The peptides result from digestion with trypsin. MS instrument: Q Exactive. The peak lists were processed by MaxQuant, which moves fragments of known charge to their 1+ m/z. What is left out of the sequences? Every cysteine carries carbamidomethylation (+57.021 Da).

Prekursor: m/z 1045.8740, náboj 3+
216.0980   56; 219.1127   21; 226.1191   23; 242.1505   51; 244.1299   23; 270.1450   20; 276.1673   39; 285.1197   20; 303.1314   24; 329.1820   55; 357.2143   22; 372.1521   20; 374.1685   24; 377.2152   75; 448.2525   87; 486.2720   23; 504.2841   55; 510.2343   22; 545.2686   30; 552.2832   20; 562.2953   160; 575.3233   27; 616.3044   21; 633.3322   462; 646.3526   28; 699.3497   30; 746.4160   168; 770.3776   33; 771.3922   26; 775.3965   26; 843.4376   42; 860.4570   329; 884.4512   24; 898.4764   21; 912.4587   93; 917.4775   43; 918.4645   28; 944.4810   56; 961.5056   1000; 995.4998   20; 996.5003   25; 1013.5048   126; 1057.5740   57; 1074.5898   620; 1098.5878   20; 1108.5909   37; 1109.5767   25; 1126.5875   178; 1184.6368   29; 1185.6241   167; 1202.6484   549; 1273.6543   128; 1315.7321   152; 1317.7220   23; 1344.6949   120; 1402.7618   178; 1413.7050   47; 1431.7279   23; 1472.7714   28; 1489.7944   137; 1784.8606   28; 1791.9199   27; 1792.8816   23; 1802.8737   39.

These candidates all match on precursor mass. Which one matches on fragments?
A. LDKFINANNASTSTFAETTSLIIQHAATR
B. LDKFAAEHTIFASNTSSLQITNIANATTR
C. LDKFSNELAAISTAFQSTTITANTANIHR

Option B: LDKFAAEHTIFASNTSSLQITNIANATTR. Compare the matched b and y ions: 3 for A, 25 for B and 5 for C.

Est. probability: 99%
Fragment annotation: y2 = 276.1673, y3 = 377.2152, y4 = 448.2525, y5 = 562.2953, y6 = 633.3322, y7 = 746.4160, y8 = 860.4570, y9 = 961.5056, y10 = 1074.5898, y11 = 1202.6484, y12 = 1315.7321, y13 = 1402.7618, y14 = 1489.7944, y17 = 1791.9199, b3 = 357.2143, b4 = 504.2841, b5 = 575.3233, b6 = 646.3526, b7 = 775.3965, b8 = 912.4587, b9 = 1013.5048, b10 = 1126.5875, b11 = 1273.6543, b12 = 1344.6949, b13 = 1431.7279, y5-NH3 = 545.2686, y6-NH3 = 616.3044, y8-NH3 = 843.4376, y9-NH3 = 944.4810, y10-NH3 = 1057.5740, y11-H2O = 1184.6368, y11-NH3 = 1185.6241, y14-NH3 = 1472.7714, y19-H2O²⁺ = 996.5003, b4-H2O = 486.2720, b4-NH3²⁺ = 244.1299, b9-H2O = 995.4998, b10-H2O = 1108.5909, b13-H2O = 1413.7050, b17-H2O = 1802.8737, a10 = 1098.5878, internal-NT = 216.0980, internal-FA = 219.1127, internal-LQ = 242.1505, internal-SNT-H2O = 285.1197, internal-SNT = 303.1314, internal-SLQ = 329.1820, internal-ASNT = 374.1685